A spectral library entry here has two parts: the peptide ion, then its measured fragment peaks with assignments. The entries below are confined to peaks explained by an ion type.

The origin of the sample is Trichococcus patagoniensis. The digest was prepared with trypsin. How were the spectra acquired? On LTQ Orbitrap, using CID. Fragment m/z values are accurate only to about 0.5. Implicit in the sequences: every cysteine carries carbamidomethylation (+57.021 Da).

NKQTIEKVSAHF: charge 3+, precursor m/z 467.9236
166.1	17 (y(1)+)
412.9	84 (b(11)+++ or b(7)-H2O++)
461.1	34 (y(4)+)
516.3	19 (y(9)++)
550.3	55 (b(10)++)
560.1	47 (y(5)+)
561.2	13 (y(5)+ iso1)
567.2	17 (b(5)-H2O+)
580.2	81 (y(10)++)
585.4	74 (b(5)+)
618.8	100 (b(11)++)
644.2	15 (y(11)++)
688.1	24 (y(6)+)
714.2	29 (b(6)+)
817.4	13 (y(7)+)
Chance of being right: 99%

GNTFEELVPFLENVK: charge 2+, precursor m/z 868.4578
661.0	5 (b(6)-NH3+)
678.2	10 (b(6)+)
732.8	8 (y(12)++)
749.5	12 (y(6)+)
774.3	40 (b(7)-NH3+ or y(13)-H2O++)
791.1	12 (b(7)+)
828.3	3 (y(7)-H2O+)
846.2	100 (y(7)+)
873.3	61 (b(8)-NH3+)
945.4	83 (y(8)+)
1058.3	32 (y(9)+)
1187.5	13 (y(10)+)
1316.5	3 (y(11)+)
1376.7	22 (b(12)+)
Chance of being right: 99%

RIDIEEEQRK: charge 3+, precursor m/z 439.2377
216.3	13 (y(3)++)
280.7	19 (y(4)++)
303.2	16 (y(2)+)
336.3	45 (y(5)-H2O++)
345.3	61 (y(5)++)
357.2	8 (a(3)+)
385.2	83 (b(3)+)
386.4	8 (b(3)+ iso1)
409.7	11 (y(6)++)
414.2	13 (y(3)-NH3+)
431.3	30 (y(3)+)
432.2	6 (y(3)+ iso1)
466.4	91 (y(7)++)
498.1	100 (b(4)+)
499.2	14 (b(4)+ iso1)
542.3	5 (y(4)-H2O+)
543.3	8 (y(4)-NH3+)
560.2	41 (y(4)+)
561.1	10 (y(4)+ iso1)
585.4	47 (b(9)++)
627.2	94 (b(5)+)
689.4	35 (y(5)+)
690.4	11 (y(5)+ iso1)
756.3	39 (b(6)+)
757.4	7 (b(6)+ iso1)
818.3	6 (y(6)+)
885.3	16 (b(7)+)
Chance of being right: 99%

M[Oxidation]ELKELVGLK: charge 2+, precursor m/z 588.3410
258.9	29 (b(2)-H2O+)
317.1	26 (y(3)+)
390.1	100 (b(3)+)
391.3	20 (b(3)+ iso1)
450.3	61 (y(8)++)
529.3	47 (y(5)+)
658.2	50 (y(6)+)
859.3	31 (b(7)+)
1029.3	21 (b(9)+)
Chance of being right: 99%

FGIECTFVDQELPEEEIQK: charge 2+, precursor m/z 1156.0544
646.1	5 (y(5)+)
708.0	4 (b(6)+)
837.0	7 (b(7)-H2O+)
872.3	100 (y(7)+)
873.4	14 (y(7)+ iso1)
926.4	4 (a(8)+)
936.3	4 (b(8)-H2O+)
954.1	15 (b(8)+)
985.3	25 (y(8)+)
986.4	7 (y(8)+ iso1)
997.4	3 (y(16)++)
1069.0	18 (b(9)+)
1070.2	4 (b(9)+ iso1)
1114.4	11 (y(9)+)
1115.5	2 (y(9)+ iso1)
1179.3	2 (b(10)-H2O+)
1180.2	2 (b(10)-NH3+)
1197.1	7 (b(10)+)
1198.0	3 (b(10)+ iso1)
1225.3	4 (y(10)-NH3+)
1226.4	2 (y(10)-NH3+ iso1)
1242.4	9 (y(10)+)
1243.5	5 (y(10)+ iso1)
1326.2	19 (b(11)+)
1327.3	6 (b(11)+ iso1)
1357.4	44 (y(11)+)
1358.4	14 (y(11)+ iso1)
1421.2	14 (b(12)-H2O+)
1422.2	9 (b(12)-H2O+ iso1)
1439.2	69 (b(12)+)
1440.4	18 (b(12)+ iso1)
1456.4	15 (y(12)+)
1665.4	4 (b(14)+)
1666.4	3 (b(14)+ iso1)
1704.6	8 (y(14)+)
1705.5	3 (y(14)+ iso1)
Chance of being right: 99%